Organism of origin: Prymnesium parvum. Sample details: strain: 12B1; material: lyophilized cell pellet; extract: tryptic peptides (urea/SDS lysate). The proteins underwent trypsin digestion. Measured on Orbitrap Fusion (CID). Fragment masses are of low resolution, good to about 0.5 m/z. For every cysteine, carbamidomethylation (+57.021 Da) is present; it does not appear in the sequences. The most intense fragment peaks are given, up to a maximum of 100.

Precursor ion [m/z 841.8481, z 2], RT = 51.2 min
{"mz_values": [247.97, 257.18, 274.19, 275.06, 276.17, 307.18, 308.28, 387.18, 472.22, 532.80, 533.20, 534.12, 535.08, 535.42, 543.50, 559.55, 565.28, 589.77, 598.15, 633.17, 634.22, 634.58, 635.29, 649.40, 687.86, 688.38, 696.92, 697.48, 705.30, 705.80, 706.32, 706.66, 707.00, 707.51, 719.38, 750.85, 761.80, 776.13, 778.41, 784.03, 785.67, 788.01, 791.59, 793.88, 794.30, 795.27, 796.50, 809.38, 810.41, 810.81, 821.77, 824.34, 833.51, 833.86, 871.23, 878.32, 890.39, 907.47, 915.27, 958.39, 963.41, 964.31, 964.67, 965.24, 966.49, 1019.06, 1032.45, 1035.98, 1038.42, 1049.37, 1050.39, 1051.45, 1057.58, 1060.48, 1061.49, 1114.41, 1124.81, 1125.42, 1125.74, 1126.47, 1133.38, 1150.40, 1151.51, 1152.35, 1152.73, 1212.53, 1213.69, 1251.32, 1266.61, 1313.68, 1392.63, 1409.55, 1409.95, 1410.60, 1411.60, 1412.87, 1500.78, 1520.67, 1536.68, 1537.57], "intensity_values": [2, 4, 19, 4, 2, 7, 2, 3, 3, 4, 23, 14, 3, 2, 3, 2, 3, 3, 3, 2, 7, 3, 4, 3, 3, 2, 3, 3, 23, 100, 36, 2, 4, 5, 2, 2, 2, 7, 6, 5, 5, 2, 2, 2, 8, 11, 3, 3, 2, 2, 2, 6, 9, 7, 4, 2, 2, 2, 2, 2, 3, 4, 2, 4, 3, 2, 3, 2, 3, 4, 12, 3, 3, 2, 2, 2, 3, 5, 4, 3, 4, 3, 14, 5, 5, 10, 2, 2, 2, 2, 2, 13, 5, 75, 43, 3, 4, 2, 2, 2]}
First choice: ICPTSCGLCTPECK - almost certain
Mods: only the fixed ones; Chemical formula: C66H111N19O24S4; Intensity explained: 29%; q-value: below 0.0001; Protein's organism: Prymnesium parvum; Neutral mass: 1681.682 Da
Peaks accounted for: b2 = 274.19, y2 = 307.18, b4 = 472.22, y4 = 533.20, y5 = 634.22, y12^2+ = 705.80, b6 = 719.38, y6 = 794.30, y7-NH3 = 890.39, y8 = 964.31, b9 = 1049.37, b10 = 1150.40, y12 = 1409.55